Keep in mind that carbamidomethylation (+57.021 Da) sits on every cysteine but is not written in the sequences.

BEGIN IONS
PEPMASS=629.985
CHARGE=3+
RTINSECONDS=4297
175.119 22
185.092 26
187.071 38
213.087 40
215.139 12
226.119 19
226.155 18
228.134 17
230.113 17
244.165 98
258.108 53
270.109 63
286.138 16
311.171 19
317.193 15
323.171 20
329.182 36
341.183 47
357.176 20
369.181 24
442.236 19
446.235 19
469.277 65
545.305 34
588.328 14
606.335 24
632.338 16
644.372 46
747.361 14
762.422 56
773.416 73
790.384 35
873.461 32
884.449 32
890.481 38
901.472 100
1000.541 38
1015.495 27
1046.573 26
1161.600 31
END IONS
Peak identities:
y1	175.119
b4	442.236
y6	632.338
y7	747.361
a2	215.139
Potential peptides:
1. EIAQVGAISANSDASIGER (60%)

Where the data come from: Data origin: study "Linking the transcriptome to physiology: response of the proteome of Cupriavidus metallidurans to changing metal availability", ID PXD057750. The sample material stems from Cupriavidus metallidurans CH34. Cupriavidus metallidurans CH34 and its plasmid-free derivative AE104 were challenged with a toxic metal mix or starved of metals with EDTA and compared with untreated controls. Label-free bottom-up proteomics measured the proteome changes after 3 hours (1.5 cell duplications), in soluble and membrane fractions. Peptides were produced with trypsin as the protease. Acquisition: HCD on Orbitrap Exploris 480.